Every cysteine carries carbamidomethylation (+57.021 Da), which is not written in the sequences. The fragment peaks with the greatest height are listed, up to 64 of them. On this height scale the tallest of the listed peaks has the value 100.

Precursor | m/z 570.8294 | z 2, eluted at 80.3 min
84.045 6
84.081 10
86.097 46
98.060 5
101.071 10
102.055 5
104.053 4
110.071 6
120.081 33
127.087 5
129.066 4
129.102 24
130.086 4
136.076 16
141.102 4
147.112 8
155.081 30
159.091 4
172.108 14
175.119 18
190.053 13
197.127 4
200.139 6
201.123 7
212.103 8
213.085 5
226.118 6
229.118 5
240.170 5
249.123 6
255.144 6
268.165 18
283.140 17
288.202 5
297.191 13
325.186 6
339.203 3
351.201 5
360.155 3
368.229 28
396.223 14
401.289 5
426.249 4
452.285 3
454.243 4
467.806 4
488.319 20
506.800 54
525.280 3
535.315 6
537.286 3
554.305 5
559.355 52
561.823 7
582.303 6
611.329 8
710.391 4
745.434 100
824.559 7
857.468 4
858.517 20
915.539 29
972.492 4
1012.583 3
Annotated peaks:
y1: 175.119
y2: 288.202
y3: 401.289
y4: 488.319
y5: 559.355
y6: 745.434
y7: 858.517
y8: 915.539
y9: 1012.583
y9++: 506.800
y10++: 535.315
b2: 129.066
b3: 226.118
b4: 283.140
b5: 396.223
b6: 582.303
a2: 101.071
a4: 255.144
a5: 368.229
a6: 554.305
parent-H2O++: 561.823
GP-CO internal: 127.087
GP internal: 155.081
SL internal: 201.123
GPG internal: 212.103
PGL internal: 268.165
GPGL internal: 325.186
PGLW internal: 454.243
PGLWA internal: 525.280
Imm-L/I: 86.097
Imm-W: 159.091
Sequence: AGPGLWASLIR [high]
Calculated mass: 1139.6451 Da
Precursor mass error: -0.8 ppm
Share of listed intensity explained: 69%
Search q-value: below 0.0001
Source protein: Splicing factor 3B subunit 3 (A0A7M6URF9)
Position in protein: 856-866

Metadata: Sample organism: Nasonia vitripennis. The protein sample was treated with trypsin for digestion. MS used: Q Exactive HF.